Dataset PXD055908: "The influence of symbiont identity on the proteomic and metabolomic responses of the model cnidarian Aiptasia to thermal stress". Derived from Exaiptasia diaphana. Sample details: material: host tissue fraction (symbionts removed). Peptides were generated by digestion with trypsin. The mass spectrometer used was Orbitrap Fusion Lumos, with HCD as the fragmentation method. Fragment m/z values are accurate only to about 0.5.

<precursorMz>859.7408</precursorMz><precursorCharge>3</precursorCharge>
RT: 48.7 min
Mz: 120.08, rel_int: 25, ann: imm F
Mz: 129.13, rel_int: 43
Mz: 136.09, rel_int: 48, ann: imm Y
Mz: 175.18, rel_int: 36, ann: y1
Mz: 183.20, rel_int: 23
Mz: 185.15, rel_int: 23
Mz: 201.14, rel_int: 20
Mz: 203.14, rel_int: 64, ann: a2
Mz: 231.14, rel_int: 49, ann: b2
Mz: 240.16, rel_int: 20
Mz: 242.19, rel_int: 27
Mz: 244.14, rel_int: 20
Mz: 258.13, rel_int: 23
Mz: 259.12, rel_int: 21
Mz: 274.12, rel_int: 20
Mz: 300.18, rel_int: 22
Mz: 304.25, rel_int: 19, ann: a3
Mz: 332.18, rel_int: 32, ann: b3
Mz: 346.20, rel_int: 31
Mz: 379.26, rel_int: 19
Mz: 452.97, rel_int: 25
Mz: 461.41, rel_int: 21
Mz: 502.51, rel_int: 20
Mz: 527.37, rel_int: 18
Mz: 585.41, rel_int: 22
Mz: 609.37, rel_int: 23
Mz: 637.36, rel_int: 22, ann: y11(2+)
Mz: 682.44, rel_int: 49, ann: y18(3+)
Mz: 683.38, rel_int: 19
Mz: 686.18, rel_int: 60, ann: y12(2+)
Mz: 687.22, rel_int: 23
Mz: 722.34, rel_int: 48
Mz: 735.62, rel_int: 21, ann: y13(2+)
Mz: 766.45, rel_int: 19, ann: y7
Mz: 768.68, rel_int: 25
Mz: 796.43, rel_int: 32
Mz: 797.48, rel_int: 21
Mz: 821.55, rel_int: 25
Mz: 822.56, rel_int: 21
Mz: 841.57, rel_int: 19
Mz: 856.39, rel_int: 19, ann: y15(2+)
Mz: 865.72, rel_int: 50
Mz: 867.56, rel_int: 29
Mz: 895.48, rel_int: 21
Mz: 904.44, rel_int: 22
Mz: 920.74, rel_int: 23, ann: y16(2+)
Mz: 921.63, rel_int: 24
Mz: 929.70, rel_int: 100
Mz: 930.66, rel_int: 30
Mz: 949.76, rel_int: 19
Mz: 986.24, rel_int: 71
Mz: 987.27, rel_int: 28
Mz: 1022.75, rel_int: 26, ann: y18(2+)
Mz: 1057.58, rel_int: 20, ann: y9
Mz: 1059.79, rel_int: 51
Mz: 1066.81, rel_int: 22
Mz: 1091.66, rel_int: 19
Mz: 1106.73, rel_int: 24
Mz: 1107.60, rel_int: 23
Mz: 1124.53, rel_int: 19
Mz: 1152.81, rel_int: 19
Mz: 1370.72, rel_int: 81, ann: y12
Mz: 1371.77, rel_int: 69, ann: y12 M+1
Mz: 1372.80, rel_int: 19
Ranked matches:
  TETDSFGEIQVPSEKYYGAQTAR: 99%
PTMs: none
Formula: C112H169N29O41
Matched intensity: 35%
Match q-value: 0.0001
Observed mass: 2576.201 Da
Order taken from the database: T1-E2, D4-S5, F6-G7, I9-Q10, S13-E14, K15-Y16, Y17-A22